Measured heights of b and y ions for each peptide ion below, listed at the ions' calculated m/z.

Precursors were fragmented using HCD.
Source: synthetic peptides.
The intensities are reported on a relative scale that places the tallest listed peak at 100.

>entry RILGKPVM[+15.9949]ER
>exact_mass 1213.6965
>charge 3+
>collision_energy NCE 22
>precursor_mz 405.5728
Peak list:
175.119 : 4% <y1>
270.192 : 4% <b2>
284.700 : 10% <b5²⁺>
304.162 : 2% <y2>
324.163 : 100% <y5²⁺>
333.227 : 10% <b6²⁺>
382.761 : 9% <b7²⁺>
383.277 : 16% <b3>
388.210 : 2% <y6²⁺>
416.721 : 1% <y7²⁺>
440.298 : 40% <b4>
451.197 : 13% <y3>
473.263 : 1% <y8²⁺>
520.800 : 5% <b9²⁺>
529.805 : 7% <y9²⁺>
550.265 : 11% <y4>
568.393 : 64% <b5>
647.318 : 48% <y5>
832.435 : 1% <y7>

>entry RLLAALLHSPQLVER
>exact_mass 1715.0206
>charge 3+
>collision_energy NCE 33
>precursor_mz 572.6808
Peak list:
175.119 : 24% <y1>
304.162 : 2% <y2>
319.721 : 1% <b6²⁺>
371.216 : 16% <y6²⁺>
376.263 : 1% <b7²⁺>
403.230 : 5% <y3>
414.732 : 3% <y7²⁺>
444.793 : 32% <b8²⁺>
454.314 : 3% <b4>
483.262 : 15% <y8²⁺>
488.309 : 33% <b9²⁺>
516.314 : 10% <y4>
525.351 : 18% <b5>
536.835 : 1% <b10²⁺>
539.804 : 1% <y9²⁺>
600.864 : 7% <b11²⁺>
631.864 : 1% <y11²⁺>
638.435 : 43% <b6>
644.373 : 13% <y5>
657.406 : 4% <b12²⁺>
667.383 : 1% <y12²⁺>
706.940 : 1% <b13²⁺>
723.925 : 1% <y13²⁺>
741.425 : 100% <y6>
751.519 : 91% <b7>
771.462 : 1% <b14²⁺>
780.467 : 1% <y14²⁺>
828.457 : 54% <y7>
888.578 : 5% <b8>
965.516 : 15% <y8>
975.610 : 5% <b9>
1078.600 : 2% <y9>

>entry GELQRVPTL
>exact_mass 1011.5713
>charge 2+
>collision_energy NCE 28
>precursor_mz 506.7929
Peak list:
132.102 : 18% <y1>
187.071 : 39% <b2>
233.150 : 10% <y2>
292.661 : 3% <b5²⁺>
300.155 : 10% <b3>
330.202 : 69% <y3>
342.195 : 5% <b6²⁺>
390.722 : 15% <b7²⁺>
413.761 : 26% <y7²⁺>
429.271 : 8% <y4>
441.246 : 16% <b8²⁺>
584.315 : 34% <b5>
585.372 : 29% <y5>
683.383 : 100% <b6>
713.430 : 65% <y6>
826.515 : 55% <y7>
881.484 : 24% <b8>

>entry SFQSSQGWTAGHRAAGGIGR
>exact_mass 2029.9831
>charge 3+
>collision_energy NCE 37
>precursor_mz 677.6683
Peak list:
175.119 : 23% <y1>
235.108 : 18% <b2>
363.166 : 14% <b3>
476.265 : 11% <y10²⁺>
511.784 : 23% <y11²⁺>
562.308 : 20% <y12²⁺>
655.347 : 12% <y13²⁺>
683.858 : 64% <y14²⁺>
747.887 : 26% <y15²⁺>
791.403 : 54% <y16²⁺>
834.919 : 100% <y17²⁺>
898.949 : 45% <y18²⁺>

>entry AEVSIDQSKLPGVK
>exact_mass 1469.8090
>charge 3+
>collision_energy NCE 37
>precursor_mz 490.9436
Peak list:
147.113 : 22% <y1>
201.087 : 73% <b2>
246.181 : 6% <y2>
300.155 : 2% <b3>
303.203 : 8% <y3>
364.737 : 1% <y7²⁺>
387.187 : 1% <b4>
400.255 : 100% <y4>
428.766 : 4% <y8²⁺>
486.280 : 28% <y9²⁺>
513.340 : 20% <y5>
536.288 : 1% <b10²⁺>
542.822 : 10% <y10²⁺>
586.338 : 24% <y11²⁺>
635.872 : 6% <y12²⁺>
641.434 : 9% <y6>
700.393 : 1% <y13²⁺>
728.466 : 23% <y7>
856.525 : 9% <y8>
971.552 : 29% <y9>
1084.636 : 3% <y10>
1171.668 : 3% <y11>

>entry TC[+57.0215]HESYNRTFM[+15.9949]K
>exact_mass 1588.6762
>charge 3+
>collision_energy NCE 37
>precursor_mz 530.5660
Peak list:
147.113 : 96% <y1>
262.086 : 91% <b2>
294.148 : 25% <y2>
399.145 : 54% <b3>
524.717 : 24% <b8²⁺>
531.755 : 27% <y8²⁺>
575.241 : 27% <b9²⁺>
596.277 : 56% <y9²⁺>
648.775 : 46% <b10²⁺>
664.806 : 100% <y10²⁺>
1062.504 : 66% <y8>
1191.546 : 23% <y9>